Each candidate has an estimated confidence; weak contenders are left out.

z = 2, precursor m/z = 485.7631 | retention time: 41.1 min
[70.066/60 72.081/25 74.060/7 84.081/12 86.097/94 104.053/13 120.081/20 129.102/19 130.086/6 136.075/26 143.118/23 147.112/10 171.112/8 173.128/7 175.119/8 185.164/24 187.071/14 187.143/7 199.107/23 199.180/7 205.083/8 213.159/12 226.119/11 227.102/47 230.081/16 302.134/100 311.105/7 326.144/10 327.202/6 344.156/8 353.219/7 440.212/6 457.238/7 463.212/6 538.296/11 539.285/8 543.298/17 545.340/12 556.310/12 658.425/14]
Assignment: VLNASAIPEG
Posterior probability: 99%
Alternative assignments: none in contention
Mods: none
Calculated monoisotopic mass: 969.5131 Da
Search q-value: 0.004
Interpreted peaks: y2 at 205.083 | y3 at 302.134 | b2 at 213.159 | b3 at 327.202 | b6 at 556.310 | y2-H2O at 187.071 | b6-H2O at 538.296 | b6-NH3 at 539.285 | a2 at 185.164 | int(PE-CO) at 199.107 | int(PE) at 227.102 | int(NASA) at 344.156 | P immonium at 70.066 | V immonium at 72.081 | L/I immonium at 86.097

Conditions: Proteolysis: trypsin.